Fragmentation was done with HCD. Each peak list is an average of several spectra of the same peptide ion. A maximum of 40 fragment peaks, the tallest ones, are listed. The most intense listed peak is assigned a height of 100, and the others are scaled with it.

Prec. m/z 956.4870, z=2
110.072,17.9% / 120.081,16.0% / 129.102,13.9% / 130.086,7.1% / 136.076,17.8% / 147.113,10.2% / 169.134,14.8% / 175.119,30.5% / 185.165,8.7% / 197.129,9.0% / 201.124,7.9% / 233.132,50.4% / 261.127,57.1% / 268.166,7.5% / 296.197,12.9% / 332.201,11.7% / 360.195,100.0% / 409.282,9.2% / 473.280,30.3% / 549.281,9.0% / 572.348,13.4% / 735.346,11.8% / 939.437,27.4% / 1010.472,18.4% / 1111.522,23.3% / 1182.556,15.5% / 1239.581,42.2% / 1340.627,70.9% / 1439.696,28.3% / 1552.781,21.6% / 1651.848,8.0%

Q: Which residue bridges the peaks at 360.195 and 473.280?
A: Subtraction gives 113.085, which matches the residue mass of leucine or isoleucine (L/I) (113.084).

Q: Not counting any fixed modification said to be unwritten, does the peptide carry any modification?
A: Yes, report oxidation on M1 and carbamidomethylation on C15.

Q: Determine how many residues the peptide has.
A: Residue count: 18.

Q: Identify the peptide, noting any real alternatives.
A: M[+15.9949]IVLVTGATAGFGEC[+57.0215]ITR
Est. probability: 99%
Other candidates: none close

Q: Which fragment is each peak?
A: 120.081 imm(F), 175.119 y(1), 197.129 b(2)-CH4SO, 201.124 internal-VT, 233.132 a(2), 261.127 b(2), 296.197 b(3)-CH4SO, 332.201 a(3), 360.195 b(3), 409.282 b(4)-CH4SO, 473.280 b(4), 549.281 y(4), 572.348 b(5), 735.346 y(6), 939.437 y(8), 1010.472 y(9), 1111.522 y(10), 1182.556 y(11), 1239.581 y(12), 1340.627 y(13), 1439.696 y(14), 1552.781 y(15), 1651.848 y(16)

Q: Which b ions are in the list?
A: b2, b3, b4 and b5.

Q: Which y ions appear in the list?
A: y1, y4, y6, y8, y9, y10, y11, y12, y13, y14, y15 and y16.

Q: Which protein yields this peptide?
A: NADP-dependent 3-hydroxy acid dehydrogenase YdfG (ydfG, P39831), residues 1 to 18.

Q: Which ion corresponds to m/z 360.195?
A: m/z 360.195 is labelled b(3), which refers to the first 3 residues (MIV), charge 1+.